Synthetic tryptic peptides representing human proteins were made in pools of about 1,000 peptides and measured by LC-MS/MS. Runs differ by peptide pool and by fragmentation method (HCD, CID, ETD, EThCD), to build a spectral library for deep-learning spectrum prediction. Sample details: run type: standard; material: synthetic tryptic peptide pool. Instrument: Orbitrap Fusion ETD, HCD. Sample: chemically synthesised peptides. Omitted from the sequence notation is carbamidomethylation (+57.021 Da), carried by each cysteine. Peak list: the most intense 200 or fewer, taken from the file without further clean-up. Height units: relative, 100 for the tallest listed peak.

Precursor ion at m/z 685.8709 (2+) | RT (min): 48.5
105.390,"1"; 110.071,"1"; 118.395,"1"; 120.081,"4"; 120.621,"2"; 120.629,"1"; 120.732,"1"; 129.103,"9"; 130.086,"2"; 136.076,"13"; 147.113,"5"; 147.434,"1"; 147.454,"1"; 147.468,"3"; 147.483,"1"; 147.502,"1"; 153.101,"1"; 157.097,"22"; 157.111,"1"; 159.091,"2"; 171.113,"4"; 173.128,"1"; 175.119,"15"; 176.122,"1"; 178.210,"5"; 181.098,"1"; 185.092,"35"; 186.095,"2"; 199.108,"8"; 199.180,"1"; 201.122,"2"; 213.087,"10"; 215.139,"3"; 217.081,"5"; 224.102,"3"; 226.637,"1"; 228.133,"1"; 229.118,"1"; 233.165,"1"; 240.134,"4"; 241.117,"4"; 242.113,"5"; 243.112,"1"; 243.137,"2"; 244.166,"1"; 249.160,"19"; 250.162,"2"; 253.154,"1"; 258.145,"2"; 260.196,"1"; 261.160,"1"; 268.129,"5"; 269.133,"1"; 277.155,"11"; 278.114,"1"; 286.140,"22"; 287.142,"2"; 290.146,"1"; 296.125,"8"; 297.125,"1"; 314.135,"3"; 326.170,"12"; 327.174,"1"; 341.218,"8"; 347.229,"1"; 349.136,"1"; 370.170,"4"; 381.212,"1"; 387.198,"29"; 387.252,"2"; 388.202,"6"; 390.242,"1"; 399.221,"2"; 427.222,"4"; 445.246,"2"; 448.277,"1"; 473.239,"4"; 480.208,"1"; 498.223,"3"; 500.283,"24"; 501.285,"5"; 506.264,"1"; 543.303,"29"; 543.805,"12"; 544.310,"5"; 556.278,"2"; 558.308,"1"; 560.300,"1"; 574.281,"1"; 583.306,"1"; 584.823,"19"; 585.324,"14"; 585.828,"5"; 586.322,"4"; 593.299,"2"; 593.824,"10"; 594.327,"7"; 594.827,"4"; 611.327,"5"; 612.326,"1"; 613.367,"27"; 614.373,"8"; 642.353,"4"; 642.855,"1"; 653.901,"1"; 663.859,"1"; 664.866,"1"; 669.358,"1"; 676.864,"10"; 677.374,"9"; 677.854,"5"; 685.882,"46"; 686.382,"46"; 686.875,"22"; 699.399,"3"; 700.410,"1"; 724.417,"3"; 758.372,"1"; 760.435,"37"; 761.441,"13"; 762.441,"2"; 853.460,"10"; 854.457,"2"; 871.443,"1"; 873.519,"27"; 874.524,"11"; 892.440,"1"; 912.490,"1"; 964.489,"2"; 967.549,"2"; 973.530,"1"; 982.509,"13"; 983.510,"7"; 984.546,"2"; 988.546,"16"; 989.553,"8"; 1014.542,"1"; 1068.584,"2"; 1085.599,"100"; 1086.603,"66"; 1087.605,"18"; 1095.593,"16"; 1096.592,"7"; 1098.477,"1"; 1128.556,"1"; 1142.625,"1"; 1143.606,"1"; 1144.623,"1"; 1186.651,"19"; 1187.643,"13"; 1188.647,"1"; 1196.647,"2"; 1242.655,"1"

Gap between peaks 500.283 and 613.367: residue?
The peaks are 113.084 apart, matching leucine or isoleucine (L/I) with residue mass 113.084.

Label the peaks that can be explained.
120.08 [imm. F]; 157.10 [a2]; 157.11 [y1-H2O]; 171.11 [internal-PT-CO]; 175.12 [y1]; 176.12 [y1 iso1]; 181.10 [internal-PT-H2O]; 185.09 [b2]; 186.10 [b2 iso1]; 199.11 [internal-PT]; 201.12 [internal-DL-CO]; 213.09 [internal-PD]; 229.12 [internal-DL]; 233.17 [internal-LF-CO]; 258.15 [a3]; 261.16 [internal-LF]; 268.13 [b3-H2O]; 269.13 [b3-H2O iso1]; 286.14 [b3]; 287.14 [b3 iso1]; 290.15 [y2]; 296.13 [internal-TPD-H2O]; 297.13 [internal-TPD-H2O iso1]; 314.14 [internal-TPD]; 326.17 [internal-PDL]; 327.17 [internal-PDL iso1]; 370.17 [y3-NH3]; 387.20 [y3]; 388.20 [y3 iso1]; 427.22 [internal-TPDL]; 473.24 [internal-PDLF]; 480.21 [b5-H2O]; 498.22 [b5]; 500.28 [y4]; 501.29 [y4 iso1]; 543.30 [y9 2+]; 543.81 [y9 2+ iso1]; 544.31 [y9 2+ iso2]; 584.82 [y10-H2O 2+]; 585.32 [y10-H2O 2+ iso1]; 585.83 [y10-H2O 2+ iso2]; 586.32 [internal-PDLFL]; 593.30 [b6-H2O]; 593.82 [y10 2+]; 594.33 [y10 2+ iso1]; 594.83 [y10 2+ iso2]; 613.37 [y5]; 614.37 [y5 iso1]; 642.35 [y11 2+]; 642.86 [y11 2+ iso1]; 676.86 [p-H2O 2+]; 677.37 [p-H2O 2+ iso1]; 699.40 [internal-PDLFLL]; 700.41 [internal-PDLFLL iso1]; 758.37 [b7]; 760.44 [y6]; 761.44 [y6 iso1]; 762.44 [y6 iso2]; 873.52 [y7]; 874.52 [y7 iso1]; 984.55 [b9]; 988.55 [y8]; 989.55 [y8 iso1]; 1085.60 [y9]; 1086.60 [y9 iso1]; 1087.61 [y9 iso2]; 1186.65 [y10]; 1187.64 [y10 iso1]; 1188.65 [y10 iso2]

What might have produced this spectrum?
SPTPDLFLLPDR
Reliability: 99%